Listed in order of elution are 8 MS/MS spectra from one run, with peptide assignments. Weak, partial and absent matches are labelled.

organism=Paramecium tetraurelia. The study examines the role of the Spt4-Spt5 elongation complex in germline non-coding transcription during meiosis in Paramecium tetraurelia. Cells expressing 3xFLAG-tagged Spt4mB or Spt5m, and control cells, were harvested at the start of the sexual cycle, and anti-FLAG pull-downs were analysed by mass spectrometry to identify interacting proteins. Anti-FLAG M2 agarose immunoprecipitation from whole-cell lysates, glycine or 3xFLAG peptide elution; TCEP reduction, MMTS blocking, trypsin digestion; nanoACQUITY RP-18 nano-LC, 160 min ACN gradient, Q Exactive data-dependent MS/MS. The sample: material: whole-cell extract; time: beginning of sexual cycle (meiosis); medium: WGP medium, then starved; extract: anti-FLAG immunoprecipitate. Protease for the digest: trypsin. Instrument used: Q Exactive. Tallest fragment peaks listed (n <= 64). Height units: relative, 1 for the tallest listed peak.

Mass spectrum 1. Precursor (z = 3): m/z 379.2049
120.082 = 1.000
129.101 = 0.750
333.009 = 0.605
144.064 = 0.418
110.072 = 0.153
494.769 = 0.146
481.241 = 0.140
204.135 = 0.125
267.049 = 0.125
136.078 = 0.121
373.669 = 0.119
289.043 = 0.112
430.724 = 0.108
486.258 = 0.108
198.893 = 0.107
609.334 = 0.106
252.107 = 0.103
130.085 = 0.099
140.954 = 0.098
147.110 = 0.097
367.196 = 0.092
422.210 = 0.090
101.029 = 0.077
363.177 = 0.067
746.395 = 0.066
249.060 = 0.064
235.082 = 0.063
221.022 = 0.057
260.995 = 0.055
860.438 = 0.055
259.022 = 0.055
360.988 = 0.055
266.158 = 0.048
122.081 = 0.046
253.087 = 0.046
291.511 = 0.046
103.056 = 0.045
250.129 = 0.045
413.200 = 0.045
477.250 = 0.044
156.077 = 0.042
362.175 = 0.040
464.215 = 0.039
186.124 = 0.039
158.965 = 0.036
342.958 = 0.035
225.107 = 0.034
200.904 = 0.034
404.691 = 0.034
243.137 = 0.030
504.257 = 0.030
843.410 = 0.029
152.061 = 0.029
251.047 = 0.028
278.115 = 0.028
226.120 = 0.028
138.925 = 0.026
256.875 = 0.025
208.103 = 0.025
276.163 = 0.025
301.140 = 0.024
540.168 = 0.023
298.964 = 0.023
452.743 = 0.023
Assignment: FKNHKNYGK
Est. probability: 99%
PTMs: none
Elemental formula: C52H78N16O13
Share of listed intensity explained: 51%
Protein's organism: Paramecium tetraurelia
Ion assignments:
| m/z | ion |
|---|---|
| 110.07 | imm(H) |
| 120.08 | imm(F) |
| 129.10 | y1-H2O |
| 130.09 | y1-NH3 |
| 136.08 | imm(Y) |
| 147.11 | y1 |
| 186.12 | y2-H2O |
| 204.14 | y2 |
| 367.20 | y3 |
| 422.21 | y7-NH3^2+ |
| 430.72 | y7^2+ |
| 464.22 | y4-NH3 |
| 481.24 | y4 |
| 486.26 | y8-NH3^2+ |
| 494.77 | y8^2+ |
| 609.33 | y5 |
| 746.40 | y6 |
| 843.41 | y7-NH3 |
| 860.44 | y7 |

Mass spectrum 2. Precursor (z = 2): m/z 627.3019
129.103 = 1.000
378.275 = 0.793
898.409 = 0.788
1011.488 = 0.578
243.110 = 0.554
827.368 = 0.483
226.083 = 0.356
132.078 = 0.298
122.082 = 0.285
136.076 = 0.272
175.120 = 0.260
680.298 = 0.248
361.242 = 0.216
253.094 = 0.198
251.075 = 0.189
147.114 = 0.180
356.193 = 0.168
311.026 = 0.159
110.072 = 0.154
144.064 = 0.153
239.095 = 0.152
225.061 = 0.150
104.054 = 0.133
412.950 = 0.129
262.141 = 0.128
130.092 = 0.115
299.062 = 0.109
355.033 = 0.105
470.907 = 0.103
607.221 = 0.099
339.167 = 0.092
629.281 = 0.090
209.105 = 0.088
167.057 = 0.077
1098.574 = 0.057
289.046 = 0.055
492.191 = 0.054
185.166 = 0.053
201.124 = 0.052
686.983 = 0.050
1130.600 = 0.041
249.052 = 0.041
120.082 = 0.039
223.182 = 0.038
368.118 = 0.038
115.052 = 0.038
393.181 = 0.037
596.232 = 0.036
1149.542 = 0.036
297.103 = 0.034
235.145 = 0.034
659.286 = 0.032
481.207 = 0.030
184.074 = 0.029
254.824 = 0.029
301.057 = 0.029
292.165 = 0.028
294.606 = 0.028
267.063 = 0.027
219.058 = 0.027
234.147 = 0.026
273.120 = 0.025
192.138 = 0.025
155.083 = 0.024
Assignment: NQLAFCSTVDR
Est. probability: 99%
PTMs: none
Elemental formula: C52H84N16O18S
Share of listed intensity explained: 36%
Ion assignments:
| m/z | ion |
|---|---|
| 120.08 | imm(F) |
| 175.12 | y1 |
| 226.08 | b2-NH3 |
| 243.11 | b2 |
| 273.12 | y2-NH3 |
| 339.17 | b3-NH3 |
| 356.19 | b3 |
| 659.29 | b6-H2O |
| 680.30 | y6 |
| 827.37 | y7 |
| 898.41 | y8 |
| 1011.49 | y9 |

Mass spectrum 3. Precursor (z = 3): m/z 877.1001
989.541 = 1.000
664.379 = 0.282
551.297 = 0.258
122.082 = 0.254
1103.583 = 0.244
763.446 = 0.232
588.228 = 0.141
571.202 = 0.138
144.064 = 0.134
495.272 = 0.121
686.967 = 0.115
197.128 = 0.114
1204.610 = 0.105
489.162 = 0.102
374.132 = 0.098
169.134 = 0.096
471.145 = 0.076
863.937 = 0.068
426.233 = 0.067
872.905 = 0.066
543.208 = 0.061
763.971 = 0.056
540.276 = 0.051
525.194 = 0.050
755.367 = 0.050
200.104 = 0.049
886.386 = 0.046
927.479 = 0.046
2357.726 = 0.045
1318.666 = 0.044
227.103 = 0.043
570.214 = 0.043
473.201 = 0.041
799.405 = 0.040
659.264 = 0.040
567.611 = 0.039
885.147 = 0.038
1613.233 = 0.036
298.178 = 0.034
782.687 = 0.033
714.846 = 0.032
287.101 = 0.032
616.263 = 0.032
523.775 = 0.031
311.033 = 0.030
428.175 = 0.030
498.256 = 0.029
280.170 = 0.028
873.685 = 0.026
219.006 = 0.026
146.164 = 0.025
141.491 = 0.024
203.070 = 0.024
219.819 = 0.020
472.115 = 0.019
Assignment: DSGNDVVAQPVTQNTNPEVITFQR
Est. probability: 99%
PTMs: none
Elemental formula: C111H177N33O41
Share of listed intensity explained: 71%
Protein's organism: Paramecium tetraurelia
Ion assignments:
| m/z | ion |
|---|---|
| 169.13 | int. PV-CO |
| 197.13 | int. PV |
| 200.10 | int. AQ |
| 203.07 | b2 |
| 227.10 | int. PE |
| 287.10 | int. GND |
| 298.18 | int. PVT |
| 374.13 | b4 |
| 426.23 | int. QPVT |
| 471.15 | b5-H2O |
| 489.16 | b5 |
| 495.27 | y8^2+ |
| 540.28 | int. PVTQN |
| 551.30 | y4 |
| 570.21 | b6-H2O |
| 571.20 | b6-NH3 |
| 588.23 | b6 |
| 664.38 | y5 |
| 763.45 | y6 |
| 863.94 | y15-NH3^2+ |
| 886.39 | b9 |
| 927.48 | y16-H2O^2+ |
| 989.54 | y8 |
| 1103.58 | y9 |
| 1204.61 | y10 |
| 1318.67 | y11 |

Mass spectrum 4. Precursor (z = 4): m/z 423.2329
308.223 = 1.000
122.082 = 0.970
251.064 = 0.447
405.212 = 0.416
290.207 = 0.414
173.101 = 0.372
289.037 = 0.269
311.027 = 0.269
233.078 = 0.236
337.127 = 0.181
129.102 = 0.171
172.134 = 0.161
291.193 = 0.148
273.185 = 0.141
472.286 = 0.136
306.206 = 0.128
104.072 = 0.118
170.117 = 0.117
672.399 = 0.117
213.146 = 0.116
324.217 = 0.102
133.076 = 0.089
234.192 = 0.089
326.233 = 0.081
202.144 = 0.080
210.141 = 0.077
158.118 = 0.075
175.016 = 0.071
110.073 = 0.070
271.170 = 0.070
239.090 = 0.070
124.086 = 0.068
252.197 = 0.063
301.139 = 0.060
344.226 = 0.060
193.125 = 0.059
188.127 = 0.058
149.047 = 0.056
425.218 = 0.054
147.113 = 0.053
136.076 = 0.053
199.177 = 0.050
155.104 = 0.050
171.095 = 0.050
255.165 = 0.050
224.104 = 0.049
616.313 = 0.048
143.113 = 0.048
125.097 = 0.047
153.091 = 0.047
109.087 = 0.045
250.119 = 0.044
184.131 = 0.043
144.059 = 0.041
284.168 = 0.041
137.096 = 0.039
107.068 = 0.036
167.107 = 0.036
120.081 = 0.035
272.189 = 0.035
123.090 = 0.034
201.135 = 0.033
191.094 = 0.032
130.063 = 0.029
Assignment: ILKYWEQINAFHK
Est. probability: 90%
PTMs: none
Elemental formula: C82H120N20O19
Share of listed intensity explained: 6%
Ion assignments:
| m/z | ion |
|---|---|
| 110.07 | imm(H) |
| 120.08 | imm(F) |
| 129.10 | y1-H2O |
| 136.08 | imm(Y) |
| 147.11 | y1 |
| 199.18 | a2 |
| 284.17 | y2 |
| 616.31 | y5 |

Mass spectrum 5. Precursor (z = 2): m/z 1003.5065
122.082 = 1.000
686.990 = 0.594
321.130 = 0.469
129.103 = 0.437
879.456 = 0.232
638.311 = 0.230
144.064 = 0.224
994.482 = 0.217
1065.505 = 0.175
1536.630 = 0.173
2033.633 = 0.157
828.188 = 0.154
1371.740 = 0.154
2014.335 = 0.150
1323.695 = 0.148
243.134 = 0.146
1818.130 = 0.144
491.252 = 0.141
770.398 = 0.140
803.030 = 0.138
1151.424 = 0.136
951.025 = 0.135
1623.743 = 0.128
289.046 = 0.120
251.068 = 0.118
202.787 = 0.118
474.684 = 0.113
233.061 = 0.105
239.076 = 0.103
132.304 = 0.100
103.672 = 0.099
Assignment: ELVDLKNEADGAIFNTEK
Est. probability: 90%
PTMs: none
Elemental formula: C87H140N22O32
Share of listed intensity explained: 24%
Ion assignments:
| m/z | ion |
|---|---|
| 129.10 | y1-H2O |
| 243.13 | b2 |
| 491.25 | y4 |
| 638.31 | y5 |
| 879.46 | y8 |
| 994.48 | y9 |
| 1065.51 | y10 |

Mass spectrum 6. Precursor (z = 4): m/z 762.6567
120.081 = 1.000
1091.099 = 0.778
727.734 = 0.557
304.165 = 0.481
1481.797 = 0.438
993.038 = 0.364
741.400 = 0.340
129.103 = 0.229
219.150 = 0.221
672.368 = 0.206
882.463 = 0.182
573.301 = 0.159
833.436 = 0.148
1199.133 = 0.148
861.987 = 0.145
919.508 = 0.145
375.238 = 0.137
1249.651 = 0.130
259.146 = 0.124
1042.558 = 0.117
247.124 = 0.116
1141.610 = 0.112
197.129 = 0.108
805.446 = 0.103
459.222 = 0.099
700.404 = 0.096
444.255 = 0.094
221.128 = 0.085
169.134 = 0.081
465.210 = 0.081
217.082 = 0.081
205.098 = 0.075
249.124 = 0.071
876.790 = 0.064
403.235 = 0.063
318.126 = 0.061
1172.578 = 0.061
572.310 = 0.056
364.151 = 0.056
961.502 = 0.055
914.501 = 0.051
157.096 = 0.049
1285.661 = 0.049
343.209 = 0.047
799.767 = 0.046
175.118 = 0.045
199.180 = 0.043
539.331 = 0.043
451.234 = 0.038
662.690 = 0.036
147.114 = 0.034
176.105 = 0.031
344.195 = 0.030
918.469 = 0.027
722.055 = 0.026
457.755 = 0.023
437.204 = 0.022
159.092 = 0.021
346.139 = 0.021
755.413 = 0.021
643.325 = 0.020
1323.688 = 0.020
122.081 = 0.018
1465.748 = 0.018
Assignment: VGFVFTDTPVFDLKPVIEENKVETPAR
Est. probability: 99%
PTMs: none
Elemental formula: C141H219N33O42
Share of listed intensity explained: 88%
Protein's organism: Paramecium tetraurelia
Ion assignments:
| m/z | ion |
|---|---|
| 120.08 | imm(F) |
| 129.10 | a2 |
| 157.10 | b2 |
| 169.13 | int. PV-CO |
| 175.12 | y1 |
| 197.13 | int. PV |
| 205.10 | int. GF |
| 217.08 | int. TD |
| 221.13 | int. FT-CO |
| 249.12 | int. FT |
| 304.17 | b3 |
| 318.13 | int. TDT |
| 343.21 | y3 |
| 344.20 | int. PVF |
| 346.14 | int. FTD-H2O |
| 364.15 | int. FTD |
| 375.24 | a4 |
| 403.24 | b4 |
| 444.26 | y4 |
| 451.23 | int. GFVF |
| 457.76 | y8^2+ |
| 459.22 | int. PVFD |
| 572.31 | int. PVFDL |
| 573.30 | y5 |
| 672.37 | y6 |
| 700.40 | int. PVFDLK |
| 727.73 | y19^3+ |
| 741.40 | y13^2+ |
| 799.77 | y21^3+ |
| 805.45 | y14^2+ |
| 833.44 | y22^3+ |
| 861.99 | y15^2+ |
| 882.46 | y23^3+ |
| 914.50 | y8 |
| 919.51 | y16^2+ |
| 993.04 | y17^2+ |
| 1042.56 | y18^2+ |
| 1091.10 | y19^2+ |
| 1141.61 | y20^2+ |
| 1172.58 | y10 |
| 1199.13 | y21^2+ |
| 1249.65 | y22^2+ |
| 1285.66 | y11 |
| 1465.75 | y26-H2O^2+ |
| 1481.80 | y13 |

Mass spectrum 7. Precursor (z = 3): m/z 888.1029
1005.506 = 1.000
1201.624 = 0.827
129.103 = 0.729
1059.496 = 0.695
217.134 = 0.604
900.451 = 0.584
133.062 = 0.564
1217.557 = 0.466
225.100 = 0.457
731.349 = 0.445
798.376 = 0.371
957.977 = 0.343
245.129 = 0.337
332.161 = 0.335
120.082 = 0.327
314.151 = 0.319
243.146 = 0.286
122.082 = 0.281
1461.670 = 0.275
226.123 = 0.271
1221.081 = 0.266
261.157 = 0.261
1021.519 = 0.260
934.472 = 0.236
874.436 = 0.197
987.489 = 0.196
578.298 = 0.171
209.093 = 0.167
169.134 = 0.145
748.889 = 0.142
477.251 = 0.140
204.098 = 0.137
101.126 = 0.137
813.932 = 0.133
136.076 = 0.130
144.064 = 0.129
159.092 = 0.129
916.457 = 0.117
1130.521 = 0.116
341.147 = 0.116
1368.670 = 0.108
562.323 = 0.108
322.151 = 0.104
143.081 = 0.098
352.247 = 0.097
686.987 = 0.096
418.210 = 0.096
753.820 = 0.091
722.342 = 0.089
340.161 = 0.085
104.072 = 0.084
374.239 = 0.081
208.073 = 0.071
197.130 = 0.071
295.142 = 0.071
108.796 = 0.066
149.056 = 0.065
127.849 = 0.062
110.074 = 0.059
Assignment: KEWFELTAPVPFSAGGFGYTCINK
Est. probability: 90%
PTMs: none
Elemental formula: C126H180N28O34S
Share of listed intensity explained: 62%
Ion assignments:
| m/z | ion |
|---|---|
| 120.08 | imm(F) |
| 129.10 | y1-H2O |
| 136.08 | imm(Y) |
| 159.09 | imm(W) |
| 169.13 | int. PV-CO |
| 197.13 | int. PV |
| 217.13 | int. PF-CO |
| 243.15 | y2-H2O |
| 245.13 | int. PF |
| 261.16 | y2 |
| 314.15 | int. PFS-H2O |
| 332.16 | int. PFS |
| 374.24 | y3 |
| 477.25 | y4 |
| 578.30 | y5 |
| 722.34 | y14-H2O^2+ |
| 731.35 | y14^2+ |
| 798.38 | y7 |
| 916.46 | b7-H2O |
| 934.47 | b7 |
| 987.49 | b8-H2O |
| 1005.51 | b8 |
| 1059.50 | y10 |
| 1130.52 | y11 |
| 1201.62 | b10 |
| 1217.56 | y12 |
| 1461.67 | y14 |

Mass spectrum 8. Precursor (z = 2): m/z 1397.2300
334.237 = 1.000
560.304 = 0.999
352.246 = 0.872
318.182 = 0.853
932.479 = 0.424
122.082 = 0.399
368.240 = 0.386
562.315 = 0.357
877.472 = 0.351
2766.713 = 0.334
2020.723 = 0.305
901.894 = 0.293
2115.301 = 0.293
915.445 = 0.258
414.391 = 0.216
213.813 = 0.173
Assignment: GFLVTDGKNPINLFNTANGFIGENLK
Est. probability: 60%
Ion assignments:
| m/z | ion |
|---|---|
| 318.18 | b3 |
| 560.30 | y5 |
| 877.47 | y8 |
| 915.45 | b9-NH3 |
| 932.48 | b9 |